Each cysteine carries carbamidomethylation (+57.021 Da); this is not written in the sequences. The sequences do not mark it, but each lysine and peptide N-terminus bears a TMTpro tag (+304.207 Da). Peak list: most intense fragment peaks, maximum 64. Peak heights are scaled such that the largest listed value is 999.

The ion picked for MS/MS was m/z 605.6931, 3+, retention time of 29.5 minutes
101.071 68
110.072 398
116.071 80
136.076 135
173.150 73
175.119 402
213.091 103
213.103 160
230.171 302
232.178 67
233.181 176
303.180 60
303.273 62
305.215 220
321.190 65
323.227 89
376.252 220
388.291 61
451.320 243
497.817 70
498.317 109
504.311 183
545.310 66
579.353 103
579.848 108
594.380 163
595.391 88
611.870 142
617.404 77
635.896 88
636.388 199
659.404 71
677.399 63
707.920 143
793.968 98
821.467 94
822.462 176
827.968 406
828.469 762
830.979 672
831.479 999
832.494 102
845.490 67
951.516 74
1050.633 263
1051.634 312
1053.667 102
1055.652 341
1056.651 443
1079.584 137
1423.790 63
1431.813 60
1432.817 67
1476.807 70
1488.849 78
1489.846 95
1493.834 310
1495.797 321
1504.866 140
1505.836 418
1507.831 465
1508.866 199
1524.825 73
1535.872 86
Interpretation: KQEYLE[Methyl]VQR
How sure: low, 40%
Other possibilities: another sequence or form, low, 60%
Precursor neutral mass: 1814.057 Da
Ions assigned:
- immonium Q, 101.07
- immonium Y, 136.08
- y1, 175.12
- y2, 303.18
- tag ion, 305.22
- y5-NH3++, 321.19
- b3++, 497.82
- y4, 545.31
- b4++, 579.35
- b5++, 635.90
- y6, 821.47

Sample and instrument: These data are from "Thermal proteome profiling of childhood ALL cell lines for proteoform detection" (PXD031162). The specimen is from Homo sapiens. Sample conditions: material: cells; health: childhood B cell precursor acute lymphoblastic leukemia; extract: soluble protein after heat treatment; fraction: 56. Cleavage enzyme: trypsin. MS instrument: Q Exactive HF | fragmentation: HCD.